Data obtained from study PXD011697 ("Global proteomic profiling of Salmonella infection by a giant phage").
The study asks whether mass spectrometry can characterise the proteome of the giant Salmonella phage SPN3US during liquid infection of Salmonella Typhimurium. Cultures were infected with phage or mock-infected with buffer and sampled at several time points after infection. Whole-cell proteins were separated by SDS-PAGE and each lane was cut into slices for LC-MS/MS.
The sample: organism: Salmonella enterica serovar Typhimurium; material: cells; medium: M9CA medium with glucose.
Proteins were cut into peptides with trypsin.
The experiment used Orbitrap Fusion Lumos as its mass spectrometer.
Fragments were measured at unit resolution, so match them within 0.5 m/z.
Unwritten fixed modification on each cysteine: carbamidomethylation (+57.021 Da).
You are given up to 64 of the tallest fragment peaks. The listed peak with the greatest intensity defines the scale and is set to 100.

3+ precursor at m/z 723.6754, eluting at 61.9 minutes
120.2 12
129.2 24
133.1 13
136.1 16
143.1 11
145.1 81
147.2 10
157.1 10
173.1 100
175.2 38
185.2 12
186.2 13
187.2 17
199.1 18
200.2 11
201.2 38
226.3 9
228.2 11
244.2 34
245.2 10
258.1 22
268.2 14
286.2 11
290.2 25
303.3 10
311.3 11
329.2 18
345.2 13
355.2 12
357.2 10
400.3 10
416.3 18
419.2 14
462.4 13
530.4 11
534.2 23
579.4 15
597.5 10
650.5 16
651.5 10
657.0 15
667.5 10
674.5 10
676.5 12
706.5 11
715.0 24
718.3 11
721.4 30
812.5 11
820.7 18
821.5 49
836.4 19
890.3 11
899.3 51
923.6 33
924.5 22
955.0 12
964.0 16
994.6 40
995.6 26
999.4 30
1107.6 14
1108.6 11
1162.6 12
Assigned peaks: y1 = 175.2 | y2 = 303.3 | y3 = 416.3 | y4 = 579.4 | y4^2 = 290.2 | y5 = 650.5 | y6 = 721.4 | y7 = 836.4 | y8 = 923.6 | y8^2 = 462.4 | y9 = 994.6 | y10 = 1107.6 | y12^2 = 676.5 | y16^2 = 899.3 | y18^2 = 999.4 | b2 = 173.1 | b3 = 244.2 | y1-H2O = 157.1 | y2-NH3 = 286.2 | b4-H2O = 355.2 | a2 = 145.1 | a4 or b7^2 = 345.2 | b13^2 or y12-H2O^2 = 667.5 | imm Y = 136.1 | y8 iso1 = 924.5 | y9 iso1 = 995.6 | y10 iso1 = 1108.6
ID: TAAEGVCEEDLASDAAYLKR
Confidence: confident
Mods: only the fixed ones
Molecular formula: C90H145N25O35S
Calculated mass: 2168.0056 Da
Precursor error: -0.5 ppm
Share of listed intensity explained: 56%
Backbone bonds with an ion: 14 of 19
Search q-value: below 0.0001
Measured neutral mass: 2168.004 Da
Order not shown by the fragments: T1-A2, G5-E8, E9-D10